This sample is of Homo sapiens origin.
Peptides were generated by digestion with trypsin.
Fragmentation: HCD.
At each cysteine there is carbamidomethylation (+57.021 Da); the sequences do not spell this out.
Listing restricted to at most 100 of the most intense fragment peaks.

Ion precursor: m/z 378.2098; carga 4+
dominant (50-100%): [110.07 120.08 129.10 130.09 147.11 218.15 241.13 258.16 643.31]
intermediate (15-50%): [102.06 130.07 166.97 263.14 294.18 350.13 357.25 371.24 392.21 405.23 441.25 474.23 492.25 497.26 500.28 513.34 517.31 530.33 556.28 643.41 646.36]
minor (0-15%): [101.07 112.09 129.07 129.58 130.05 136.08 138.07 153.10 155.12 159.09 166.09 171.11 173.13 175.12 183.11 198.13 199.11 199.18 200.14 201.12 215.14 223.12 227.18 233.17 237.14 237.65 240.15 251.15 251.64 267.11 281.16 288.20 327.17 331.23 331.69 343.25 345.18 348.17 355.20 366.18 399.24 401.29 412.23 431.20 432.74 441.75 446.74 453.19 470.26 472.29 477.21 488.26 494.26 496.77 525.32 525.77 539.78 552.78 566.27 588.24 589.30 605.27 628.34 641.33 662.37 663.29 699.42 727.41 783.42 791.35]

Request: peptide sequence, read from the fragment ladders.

The precursor sits at m/z 378.2098 with charge 4+, so the neutral mass is 1508.810 Da.

y series (read from the C-terminus; start 19.018, water plus a proton):
y1 147.11: +128.09 = K
y2 218.15: +71.04 = A
y3 331.23: +113.08 = L/I
y4 517.31: +186.08 = W
y5 646.36: +129.05 = E
y6 783.42: +137.06 = H
Interval from the last y ion to the full peptide (MH+): 726.40 = a gap, left open

b ladder from the N-terminus, baseline proton = 1.007:
b2 258.16: +257.15 = a gap that fits E + K, or R + T (order open)
b3 371.24: +113.08 = L/I
b4 500.28: +129.04 = E
b5 628.34: +128.06 = Q
b6 727.41: +99.07 = V

What the steps support is <gap 257.15>LEQVHEWLAK; they leave the rest open. I and L are not distinguished.

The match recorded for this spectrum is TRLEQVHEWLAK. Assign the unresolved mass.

The gap of 257.15 is TR, calculated 257.149.
Whole peptide: calculated 1508.810 Da, measured 1508.810.

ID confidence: 0.99
Annotation:
147.11 → y1
218.15 → y2
331.23 → y3
517.31 → y4
646.36 → y5
783.42 → y6
392.21 → y6²⁺
441.75 → y7²⁺
470.26 → y11³⁺
258.16 → b2
129.58 → b2²⁺
371.24 → b3
500.28 → b4
628.34 → b5
727.41 → b6
432.74 → b7²⁺
497.26 → b8²⁺
129.10 → y1-H2O
130.09 → y1-NH3
200.14 → y2-H2O
201.12 → y2-NH3
496.77 → y8-H2O²⁺
240.15 → b2-H2O
241.13 → b2-NH3
488.26 → b8-H2O²⁺
343.25 → a3
472.29 → a4
699.42 → a6
348.17 → int. VHE-H2O
366.18 → int. VHE
399.24 → int. RLE
453.19 → int. HEW
566.27 → int. HEWL
101.07 → imm Q
102.06 → imm E
110.07 → imm H
112.09 → imm R-NH3
159.09 → imm W